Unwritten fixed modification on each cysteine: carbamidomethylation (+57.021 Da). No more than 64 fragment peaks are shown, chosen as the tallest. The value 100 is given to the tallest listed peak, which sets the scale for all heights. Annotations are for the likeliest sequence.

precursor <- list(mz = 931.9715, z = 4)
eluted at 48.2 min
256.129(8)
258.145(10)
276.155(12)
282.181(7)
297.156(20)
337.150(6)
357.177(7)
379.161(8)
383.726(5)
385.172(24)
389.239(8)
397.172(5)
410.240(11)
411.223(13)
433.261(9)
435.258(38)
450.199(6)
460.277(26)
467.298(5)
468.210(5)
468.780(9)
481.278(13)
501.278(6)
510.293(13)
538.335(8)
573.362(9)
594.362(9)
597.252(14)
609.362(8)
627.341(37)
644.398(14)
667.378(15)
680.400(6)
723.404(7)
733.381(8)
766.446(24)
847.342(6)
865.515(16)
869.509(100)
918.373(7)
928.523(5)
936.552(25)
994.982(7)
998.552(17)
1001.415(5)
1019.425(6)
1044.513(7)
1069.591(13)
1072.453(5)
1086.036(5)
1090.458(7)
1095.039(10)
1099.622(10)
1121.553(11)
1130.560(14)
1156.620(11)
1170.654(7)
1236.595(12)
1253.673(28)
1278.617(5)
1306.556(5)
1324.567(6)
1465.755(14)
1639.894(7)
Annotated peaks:
256.129: internal PSA
258.145: y2-18
276.155: y2
282.181: internal PLA
297.156: internal PQA
383.726: b8^2
385.172: internal TAPD
389.239: y3
397.172: internal PDPS
410.240: internal PQAI
411.223: internal PLAE
433.261: b9^2
435.258: y8^2
460.277: y4
467.298: b5
468.210: internal PDPSA
468.780: b10^2
481.278: internal PQAIA
510.293: internal PLAEV
538.335: b6
573.362: y5
594.362: internal PQAIAI
597.252: internal PDPSAE
609.362: internal PLAEVV
627.341: y12^2
644.398: y6
667.378: b7
733.381: y14^2
766.446: b8
865.515: b9
869.509: y8
936.552: b10
994.982: b19^2
998.552: y9
1044.513: b20^2
1069.591: y10
1086.036: b21-18^2
1095.039: b21^2
1099.622: b11
1121.553: b22-18^2
1130.560: b22^2
1156.620: y11
1170.654: b12
1236.595: b24^2
1253.673: y12
1465.755: y14
Interpretation: GAKPLAEVVAYAATCDAYHVTAPDPSAEPQAIAIEK 99%
Mods: only the fixed ones
Mass error: +3.1 ppm
Bond coverage: 22 of 35
Neutral mass: 3723.857 Da
Residues whose order the peaks leave open: G1-L5, A13-H19, P23-D24, P29-Q30, E35-K36

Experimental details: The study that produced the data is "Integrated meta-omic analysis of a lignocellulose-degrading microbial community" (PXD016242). Proteins were subjected to digestion with trypsin. Measured on Q Exactive (HCD).